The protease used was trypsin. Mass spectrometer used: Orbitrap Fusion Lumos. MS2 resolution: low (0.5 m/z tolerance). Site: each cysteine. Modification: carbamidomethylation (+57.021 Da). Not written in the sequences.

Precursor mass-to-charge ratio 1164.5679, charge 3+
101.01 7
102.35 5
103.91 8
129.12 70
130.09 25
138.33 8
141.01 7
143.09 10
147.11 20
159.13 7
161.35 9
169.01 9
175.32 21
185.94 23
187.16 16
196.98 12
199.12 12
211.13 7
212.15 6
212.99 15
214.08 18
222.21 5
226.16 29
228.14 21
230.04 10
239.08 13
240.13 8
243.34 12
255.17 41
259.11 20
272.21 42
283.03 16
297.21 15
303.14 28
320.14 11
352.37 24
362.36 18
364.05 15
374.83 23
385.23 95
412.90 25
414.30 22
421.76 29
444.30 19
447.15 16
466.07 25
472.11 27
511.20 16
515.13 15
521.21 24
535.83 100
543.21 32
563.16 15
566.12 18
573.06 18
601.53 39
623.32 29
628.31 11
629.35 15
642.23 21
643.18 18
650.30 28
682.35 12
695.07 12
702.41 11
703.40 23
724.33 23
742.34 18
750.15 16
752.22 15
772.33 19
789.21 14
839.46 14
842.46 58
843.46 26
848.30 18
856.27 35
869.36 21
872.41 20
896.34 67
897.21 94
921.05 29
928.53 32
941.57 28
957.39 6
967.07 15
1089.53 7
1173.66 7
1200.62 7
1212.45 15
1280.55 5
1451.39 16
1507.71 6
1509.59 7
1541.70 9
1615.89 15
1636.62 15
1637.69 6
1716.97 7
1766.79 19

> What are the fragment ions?
175.32 y_1 +R, 272.21 y_2 +P, 385.23 y_3 +L, 628.31 y_5 +QD, 742.34 y_6 +N, 839.46 y_7 +P, 896.34 y_8 +G, 1507.71 y_14, 1636.62 y_15 +E, 1212.45 y_22^2, 228.14 b_2 +AR, 143.09 b_3^2 +G, 842.46 b_8, 421.76 b_8^2, 941.57 b_9 +V, 1200.62 b_11 +QM, 1541.70 b_14 +LVE, 928.53 b_17^2 +GKE, 255.17 y_2-NH3, 724.33 y_6-H2O, 211.13 b_2-NH3, 103.91 imm. M, 159.13 imm. W, 843.46 b_8 isotope, 1637.69 y_15 isotope

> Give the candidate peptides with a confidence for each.
ARGDLEEAVQMLVEGKEEGPAAWEGPNQDLPR
Probability: 99%

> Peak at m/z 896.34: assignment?
At m/z 896.34 the ion is y_8, which denotes the last 8 residues (GPNQDLPR), charge 1+.

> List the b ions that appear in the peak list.
b2, b3, b8, b9, b11, b14 and b17.

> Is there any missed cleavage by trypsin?
2 skipped, after R2 and K16.

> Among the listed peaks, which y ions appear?
y1, y2, y3, y5, y6, y7, y8, y14, y15 and y22.